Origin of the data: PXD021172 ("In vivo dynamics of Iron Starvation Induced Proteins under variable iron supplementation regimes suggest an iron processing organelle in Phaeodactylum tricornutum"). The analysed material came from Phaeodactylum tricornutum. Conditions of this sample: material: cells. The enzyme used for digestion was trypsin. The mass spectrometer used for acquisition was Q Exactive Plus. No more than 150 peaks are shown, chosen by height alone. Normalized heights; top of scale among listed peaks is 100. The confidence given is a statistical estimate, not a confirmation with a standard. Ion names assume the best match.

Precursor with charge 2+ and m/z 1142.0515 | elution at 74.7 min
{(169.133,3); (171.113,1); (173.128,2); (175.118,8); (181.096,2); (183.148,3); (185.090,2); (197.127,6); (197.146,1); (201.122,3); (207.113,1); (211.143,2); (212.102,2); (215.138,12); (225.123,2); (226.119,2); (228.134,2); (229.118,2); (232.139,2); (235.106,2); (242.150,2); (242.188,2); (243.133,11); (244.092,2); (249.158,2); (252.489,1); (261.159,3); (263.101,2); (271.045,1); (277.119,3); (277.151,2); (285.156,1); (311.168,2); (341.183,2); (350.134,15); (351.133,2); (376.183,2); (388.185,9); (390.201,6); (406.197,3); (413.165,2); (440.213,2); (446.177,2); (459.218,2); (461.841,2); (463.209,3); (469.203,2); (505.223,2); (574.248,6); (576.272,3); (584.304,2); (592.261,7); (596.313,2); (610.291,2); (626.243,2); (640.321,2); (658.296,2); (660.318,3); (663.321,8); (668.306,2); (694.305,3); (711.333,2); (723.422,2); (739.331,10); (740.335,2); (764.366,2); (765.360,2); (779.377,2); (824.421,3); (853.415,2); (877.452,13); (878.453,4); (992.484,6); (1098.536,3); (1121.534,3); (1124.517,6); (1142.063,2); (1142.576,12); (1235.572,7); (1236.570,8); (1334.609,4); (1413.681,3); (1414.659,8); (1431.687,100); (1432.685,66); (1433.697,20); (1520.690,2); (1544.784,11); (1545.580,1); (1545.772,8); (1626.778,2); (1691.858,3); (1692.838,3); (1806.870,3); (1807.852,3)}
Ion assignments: 175.118: y1 +R; 463.209: y3 +QC(cam); 663.321: y5 +SL; 764.366: y6 +T; 877.452: y7 +L; 992.484: y8 +D; 1121.534: y9 +E; 1235.572: y10 +N; 1431.687: y12 +PV; 1544.784: y13 +L; 1691.858: y14 +F; 1806.870: y15 +D; 243.133: b2 +EI; 406.197: b3 +Y; 592.261: b5 +AD; 739.331: b6 +F; 446.177: y3-NH3; 1413.681: y12-H2O; 1414.659: y12-NH3; 225.123: b2-H2O; 388.185: b3-H2O; 459.218: b4-H2O; 574.248: b5-H2O; 215.138: a2; 711.333: a6; 169.133: int PV-CO; 173.128: int SL-CO; 183.148: int LP-CO; 197.127: int PV; 201.122: int SL; 207.113: int YA-CO; 211.143: int LP; 229.118: int DL; 235.106: int YA; 242.150: int LQ; 244.092: int NE; 261.159: int FL; 263.101: int DF; 350.134: int YAD; 440.213: int PVNE; 740.335: b6 iso1; 878.453: y7 iso1; 1236.570: y10 iso1; 1432.685: y12 iso1; 1433.697: y12 iso2
Rank 1: EIYADFLPVNEDLTSLQC(cam)R, very strong
Modifications: carbamidomethylation on C18
Theoretical neutral mass: 2282.0889 Da
Precursor error: -0.2 ppm
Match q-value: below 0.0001
Order not shown by the fragments: E1-I2, P8-V9, S15-L16, Q17-C18